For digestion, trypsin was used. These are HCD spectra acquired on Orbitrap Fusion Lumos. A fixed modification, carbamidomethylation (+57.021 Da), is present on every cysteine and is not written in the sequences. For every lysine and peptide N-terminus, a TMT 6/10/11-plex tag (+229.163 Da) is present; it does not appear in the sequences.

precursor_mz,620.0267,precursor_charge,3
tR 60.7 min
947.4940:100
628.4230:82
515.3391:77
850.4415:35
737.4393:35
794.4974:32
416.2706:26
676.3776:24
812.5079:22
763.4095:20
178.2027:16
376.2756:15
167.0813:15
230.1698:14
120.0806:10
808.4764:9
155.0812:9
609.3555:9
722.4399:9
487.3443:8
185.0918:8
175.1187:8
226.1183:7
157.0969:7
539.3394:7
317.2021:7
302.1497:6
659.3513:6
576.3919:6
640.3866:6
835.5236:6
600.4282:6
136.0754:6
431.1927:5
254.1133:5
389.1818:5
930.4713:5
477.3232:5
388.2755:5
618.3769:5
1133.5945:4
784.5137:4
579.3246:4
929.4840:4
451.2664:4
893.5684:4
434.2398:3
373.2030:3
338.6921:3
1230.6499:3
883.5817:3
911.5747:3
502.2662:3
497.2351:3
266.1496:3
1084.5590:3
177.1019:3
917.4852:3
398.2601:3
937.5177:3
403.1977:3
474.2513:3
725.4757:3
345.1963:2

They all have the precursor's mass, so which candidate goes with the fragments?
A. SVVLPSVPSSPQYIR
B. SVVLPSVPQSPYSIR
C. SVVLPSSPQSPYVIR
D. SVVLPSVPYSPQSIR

Option A. Totals of matched b and y ions: 18 for A, 13 for B, 9 for C and 13 for D.

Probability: 99%
Annotation:
y_1+: 175.1187
y_3+: 451.2664
y_4+: 579.3246
y_5+: 676.3776
y_5++: 338.6921
y_6+: 763.4095
y_7+: 850.4415
y_8+: 947.4940
y_8++: 474.2513
y_10+: 1133.5945
y_11+: 1230.6499
b_1+: 317.2021
b_2+: 416.2706
b_3+: 515.3391
b_4+: 628.4230
b_5+: 725.4757
b_6+: 812.5079
b_7+: 911.5747
y_3-NH3+: 434.2398
y_5-NH3+: 659.3513
y_6-H2O++: 373.2030
y_8-H2O+: 929.4840
y_8-NH3+: 930.4713
b_2-H2O+: 398.2601
b_6-H2O+: 794.4974
b_7-H2O+: 893.5684
a_2+: 388.2755
a_3+: 487.3443
a_4+: 600.4282
a_6+: 784.5137
a_7+: 883.5817
int. PS-CO: 157.0969
int. PS-H2O: 167.0813
int. PS: 185.0918
int. PQ: 226.1183
int. PQY: 389.1818
int. PSSPQ: 497.2351
int. PQYI: 502.2662
imm(Y): 136.0754
intact tag: 230.1698